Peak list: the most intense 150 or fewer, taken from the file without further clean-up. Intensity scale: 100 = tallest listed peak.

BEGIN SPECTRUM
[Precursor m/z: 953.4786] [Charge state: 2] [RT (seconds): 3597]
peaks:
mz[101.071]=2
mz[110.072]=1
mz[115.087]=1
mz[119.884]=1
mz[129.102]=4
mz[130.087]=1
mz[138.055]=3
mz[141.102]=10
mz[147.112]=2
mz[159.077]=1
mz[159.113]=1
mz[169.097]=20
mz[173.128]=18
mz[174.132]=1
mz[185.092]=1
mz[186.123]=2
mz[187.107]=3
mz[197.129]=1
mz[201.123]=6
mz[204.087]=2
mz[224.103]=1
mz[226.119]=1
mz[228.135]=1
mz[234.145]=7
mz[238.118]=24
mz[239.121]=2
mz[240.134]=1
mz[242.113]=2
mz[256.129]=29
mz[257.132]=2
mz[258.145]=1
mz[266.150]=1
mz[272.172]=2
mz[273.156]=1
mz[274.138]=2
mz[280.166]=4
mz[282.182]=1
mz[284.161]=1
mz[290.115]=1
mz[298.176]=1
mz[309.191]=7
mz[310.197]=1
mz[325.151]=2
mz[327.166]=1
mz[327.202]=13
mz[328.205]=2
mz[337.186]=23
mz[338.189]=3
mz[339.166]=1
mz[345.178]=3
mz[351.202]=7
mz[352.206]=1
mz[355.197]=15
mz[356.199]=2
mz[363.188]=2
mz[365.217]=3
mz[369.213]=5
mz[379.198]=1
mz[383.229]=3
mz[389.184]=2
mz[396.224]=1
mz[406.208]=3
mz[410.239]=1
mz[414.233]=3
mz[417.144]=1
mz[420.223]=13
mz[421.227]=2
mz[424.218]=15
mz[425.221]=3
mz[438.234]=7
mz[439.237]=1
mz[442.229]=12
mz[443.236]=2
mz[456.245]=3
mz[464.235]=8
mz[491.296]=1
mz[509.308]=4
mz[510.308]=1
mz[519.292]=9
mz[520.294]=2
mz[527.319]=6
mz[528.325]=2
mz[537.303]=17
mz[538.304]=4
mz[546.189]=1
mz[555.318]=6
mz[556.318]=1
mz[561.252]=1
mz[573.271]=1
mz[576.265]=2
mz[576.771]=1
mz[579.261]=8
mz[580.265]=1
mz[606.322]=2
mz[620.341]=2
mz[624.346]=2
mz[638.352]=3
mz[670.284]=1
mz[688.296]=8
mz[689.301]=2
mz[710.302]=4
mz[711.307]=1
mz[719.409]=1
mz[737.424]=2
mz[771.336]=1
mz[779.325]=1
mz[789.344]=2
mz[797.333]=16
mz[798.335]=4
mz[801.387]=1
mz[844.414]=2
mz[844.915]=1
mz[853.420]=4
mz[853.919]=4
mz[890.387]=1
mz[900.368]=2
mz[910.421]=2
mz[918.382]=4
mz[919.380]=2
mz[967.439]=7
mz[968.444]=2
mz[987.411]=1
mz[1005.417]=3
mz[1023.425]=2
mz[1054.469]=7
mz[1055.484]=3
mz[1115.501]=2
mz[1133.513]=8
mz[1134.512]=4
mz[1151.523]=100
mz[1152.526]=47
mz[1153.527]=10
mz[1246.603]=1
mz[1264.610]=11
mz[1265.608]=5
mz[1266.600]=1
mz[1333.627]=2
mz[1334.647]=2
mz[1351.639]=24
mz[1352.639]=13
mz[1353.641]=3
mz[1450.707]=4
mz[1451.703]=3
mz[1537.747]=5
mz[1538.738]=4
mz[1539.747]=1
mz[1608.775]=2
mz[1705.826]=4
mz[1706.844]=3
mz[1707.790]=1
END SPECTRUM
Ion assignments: y1 (147.112), y2 (234.145), y3 (363.188), y4 (464.235), y5 (579.261), y6 (710.302), y7 (797.333), y8 (910.421), y9 (967.439), y10 (1054.469), y11 (1151.523), y11^2+ (576.265), y12 (1264.610), y13 (1351.639), y14 (1450.707), y15 (1537.747), y16 (1608.775), y17 (1705.826), y17^2+ (853.420), b2 (201.123), b3 (298.176), b4 (369.213), b5 (456.245), b6 (555.318), y1-H2O (129.102), y1-NH3 (130.087), y3-H2O (345.178), y5-H2O (561.252), y7-H2O (779.325), y11-H2O (1133.513), y12-H2O (1246.603), y13-H2O (1333.627), y17-H2O^2+ (844.414), b3-H2O (280.166), b4-H2O (351.202), b5-H2O (438.234), b6-H2O (537.303), b8-H2O (737.424), a2 (173.128), a6 (527.319), internal-PA-CO (141.102), internal-AS (159.077), internal-SV-CO (159.113), internal-PA (169.097), internal-PS (185.092), internal-SV (187.107), internal-VP (197.129), internal-PSG-H2O (224.103), internal-PAS-H2O (238.118), internal-ASV-H2O (240.134), internal-PSG (242.113), internal-PAS (256.129), internal-ASV (258.145), internal-SVS (274.138), internal-VPAS (355.197), internal-GISM (389.184), internal-PASVS (442.229), internal-PSGISM (573.271), a2 iso1 (174.132), internal-PAS-H2O iso1 (239.121), internal-PAS iso1 (257.132), b4-H2O iso1 (352.206), internal-VPAS iso1 (356.199), b5-H2O iso1 (439.237), internal-PASVS iso1 (443.236), a6 iso1 (528.325), b6-H2O iso1 (538.304), b6 iso1 (556.318), y11^2+ iso1 (576.771), y5 iso1 (580.265), y6 iso1 (711.307), y7 iso1 (798.335), y17-H2O^2+ iso1 (844.915), y17^2+ iso1 (853.919), y9 iso1 (968.444), y11-H2O iso1 (1134.512), y11 iso1 (1152.526), y11 iso2 (1153.527), y12 iso1 (1265.608), y13 iso1 (1352.639), y13 iso2 (1353.641), y14 iso1 (1451.703), y15 iso1 (1538.738), y15 iso2 (1539.747), y17 iso1 (1706.844)
Potential peptides:
  TVPASVSLPSGISMDTESK - near certain
Modified residues: none
Formula: C80H136N20O31S
Mass error: +1.3 ppm
Explained intensity: 75%
Bond coverage: 17 of 18
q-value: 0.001
Source protein: Zinc finger protein 384 (ZNF384, Q8TF68)
Residues: 54-72
Protein's organism: Homo sapiens
Order taken from the database: T1-V2

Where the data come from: organism=Homo sapiens. Proteins were cut into peptides with trypsin. The spectra come from Q Exactive, and fragmentation was by HCD.